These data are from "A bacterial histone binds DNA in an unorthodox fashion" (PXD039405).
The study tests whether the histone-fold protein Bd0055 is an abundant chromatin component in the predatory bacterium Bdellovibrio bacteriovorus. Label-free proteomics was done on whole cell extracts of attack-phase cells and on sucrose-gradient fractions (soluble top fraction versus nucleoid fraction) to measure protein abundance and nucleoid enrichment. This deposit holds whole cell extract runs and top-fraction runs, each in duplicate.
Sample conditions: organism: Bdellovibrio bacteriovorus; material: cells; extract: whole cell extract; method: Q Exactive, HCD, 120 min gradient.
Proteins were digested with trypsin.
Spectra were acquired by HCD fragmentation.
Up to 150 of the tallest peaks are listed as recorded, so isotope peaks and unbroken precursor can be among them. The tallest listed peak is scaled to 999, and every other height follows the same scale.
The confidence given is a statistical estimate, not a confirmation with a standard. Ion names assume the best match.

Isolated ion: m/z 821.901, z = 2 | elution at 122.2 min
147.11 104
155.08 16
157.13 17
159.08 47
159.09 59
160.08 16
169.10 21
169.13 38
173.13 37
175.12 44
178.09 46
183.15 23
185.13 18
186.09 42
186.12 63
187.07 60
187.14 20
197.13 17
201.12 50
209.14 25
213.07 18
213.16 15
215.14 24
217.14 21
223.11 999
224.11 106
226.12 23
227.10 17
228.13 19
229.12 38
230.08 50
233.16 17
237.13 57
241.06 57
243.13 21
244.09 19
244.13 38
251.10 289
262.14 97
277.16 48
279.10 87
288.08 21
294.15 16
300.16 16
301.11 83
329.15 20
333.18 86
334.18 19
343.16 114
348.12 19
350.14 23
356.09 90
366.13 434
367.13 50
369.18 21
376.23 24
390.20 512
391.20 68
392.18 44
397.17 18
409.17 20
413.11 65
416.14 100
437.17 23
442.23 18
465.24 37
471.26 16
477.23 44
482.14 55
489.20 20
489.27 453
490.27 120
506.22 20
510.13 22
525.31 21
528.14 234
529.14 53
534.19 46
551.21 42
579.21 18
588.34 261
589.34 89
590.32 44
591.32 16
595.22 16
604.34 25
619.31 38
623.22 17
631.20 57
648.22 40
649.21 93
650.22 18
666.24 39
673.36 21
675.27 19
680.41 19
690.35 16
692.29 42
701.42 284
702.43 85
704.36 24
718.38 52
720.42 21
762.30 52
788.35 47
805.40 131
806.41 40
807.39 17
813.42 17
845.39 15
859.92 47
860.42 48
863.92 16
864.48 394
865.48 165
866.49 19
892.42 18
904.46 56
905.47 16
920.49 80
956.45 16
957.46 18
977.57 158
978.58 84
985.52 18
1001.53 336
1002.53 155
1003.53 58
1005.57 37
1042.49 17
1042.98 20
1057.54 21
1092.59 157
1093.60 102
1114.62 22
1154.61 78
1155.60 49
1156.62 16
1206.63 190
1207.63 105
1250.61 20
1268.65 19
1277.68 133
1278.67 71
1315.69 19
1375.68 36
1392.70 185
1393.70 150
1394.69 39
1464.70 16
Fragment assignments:
y1: 147.11
y2: 262.14
y3: 333.18
y4: 390.20
y5: 489.27
y6: 588.34
y7: 701.42
y8: 864.48
y9: 977.57
y10: 1092.59
y11: 1206.63
y12: 1277.68
y13: 1392.70
b2: 251.10
b3: 366.13
b4: 437.17
b5: 551.21
b6: 666.24
y2-18: 244.13
y5-18: 471.26
y13-17: 1375.68
b3-18: 348.12
b5-17: 534.19
b6-18: 648.22
b6-17: 649.21
b7-17: 762.30
a2: 223.11
a4: 409.17
int DA-28: 159.08
int AN: 186.09
int DA: 187.07
int DL-28: 201.12
int LV: 213.16
int VGA: 228.13
int DL: 229.12
int ND: 230.08
int GAD: 244.09
int LY: 277.16
int YD: 279.10
int DAN: 301.11
int NDL: 343.16
int YDA: 350.14
int YLV: 376.23
int DLY: 392.18
int DAND: 416.14
int NDLY: 506.22
a2 M+1: 224.11
y3 M+1: 334.18
b3 M+1: 367.13
y4 M+1: 391.20
y5 M+1: 490.27
y6 M+1: 589.34
b6-17 M+1: 650.22
y7 M+1: 702.43
y8 M+1: 865.48
y8 M+2: 866.49
y9 M+1: 978.58
y10 M+1: 1093.60
y11 M+1: 1207.63
y13 M+1: 1393.70
Candidate: SYDANDLYLVVGADK
Probability: 0.99
Calculated monoisotopic mass: 1641.7886 Da
Backbone bonds with an ion: 13 of 14
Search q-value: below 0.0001
Source protein: Multifunctional fusion protein (rsfS, Q6MGS6)
Location: 95-109
Order taken from the database: S1-Y2